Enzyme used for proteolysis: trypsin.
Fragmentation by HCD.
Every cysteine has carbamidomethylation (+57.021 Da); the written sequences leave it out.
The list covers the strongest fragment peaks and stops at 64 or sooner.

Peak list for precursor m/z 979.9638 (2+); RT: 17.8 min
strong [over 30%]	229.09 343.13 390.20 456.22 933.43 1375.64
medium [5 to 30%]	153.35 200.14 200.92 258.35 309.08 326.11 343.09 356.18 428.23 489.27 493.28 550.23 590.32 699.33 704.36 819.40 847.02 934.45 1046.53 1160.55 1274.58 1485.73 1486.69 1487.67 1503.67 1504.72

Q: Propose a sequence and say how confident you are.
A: NNNIQTNNINDNTVNEK
Conf.: 0.99
Other contenders: nothing close

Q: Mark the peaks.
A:
390.20 y(3)
489.27 y(4)
590.32 y(5)
704.36 y(6)
819.40 y(7)
933.43 y(8)
1046.53 y(9)
1160.55 y(10)
1274.58 y(11)
1375.64 y(12)
229.09 b(2)
343.13 b(3)
456.22 b(4)
1486.69 y(13)-NH3
326.11 b(3)-NH3
428.23 a(4)